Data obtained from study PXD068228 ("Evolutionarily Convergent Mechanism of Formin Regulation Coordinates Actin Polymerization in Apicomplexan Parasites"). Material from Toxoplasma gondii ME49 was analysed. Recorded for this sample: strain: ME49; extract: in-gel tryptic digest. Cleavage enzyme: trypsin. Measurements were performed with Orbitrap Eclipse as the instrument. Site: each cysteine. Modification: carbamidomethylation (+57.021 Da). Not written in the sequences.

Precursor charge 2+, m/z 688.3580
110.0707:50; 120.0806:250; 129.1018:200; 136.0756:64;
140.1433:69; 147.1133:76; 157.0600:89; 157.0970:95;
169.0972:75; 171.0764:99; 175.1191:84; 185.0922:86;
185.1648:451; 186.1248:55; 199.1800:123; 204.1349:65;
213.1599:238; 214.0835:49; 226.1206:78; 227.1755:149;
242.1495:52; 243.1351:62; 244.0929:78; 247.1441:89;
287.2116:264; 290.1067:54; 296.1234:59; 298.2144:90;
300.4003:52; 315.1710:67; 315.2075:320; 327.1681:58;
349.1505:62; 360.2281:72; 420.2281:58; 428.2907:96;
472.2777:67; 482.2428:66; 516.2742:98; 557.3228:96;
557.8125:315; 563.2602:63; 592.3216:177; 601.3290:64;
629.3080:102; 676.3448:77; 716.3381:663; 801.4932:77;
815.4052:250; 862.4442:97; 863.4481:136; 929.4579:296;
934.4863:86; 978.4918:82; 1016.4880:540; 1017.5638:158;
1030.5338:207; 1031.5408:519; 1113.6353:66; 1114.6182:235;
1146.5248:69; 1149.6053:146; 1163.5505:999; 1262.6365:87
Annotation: 175.1191 y1+ +R; 482.2428 y4+ +SYG; 629.3080 y5+ +F; 716.3381 y6+ +S; 815.4052 y7+ +V; 929.4579 y8+ +N; 1016.4880 y9+ +S; 1163.5505 y10+ +F; 1262.6365 y11+ +V; 213.1599 b2+ +IV; 360.2281 b3+ +F; 1146.5248 y10-NH3+; 185.1648 a2+; 247.1441 internal VF; 349.1505 internal FSN; 120.0806 imm(F); 136.0756 imm(Y)
Candidate peptides:
* IVFSNVSFSYGR (high, 90%)
Molecular formula: C64H94N16O18 | Precursor mass error: +6.0 ppm | From protein: ABC transporter transmembrane region domain-containing protein (TGME49_209190, A0A125YYJ9) | Location: 467-478 | Measured neutral mass: 1374.701 Da | Residues whose order the peaks leave open: S9-G11
Looks chimeric with: GVSTPASVLDCLR, charge 2, m/z 687.86; its peaks: 157.0970 b2+; 563.2602 y4+; 676.3448 y5+; 862.4442 y7+; 1030.5338 y9+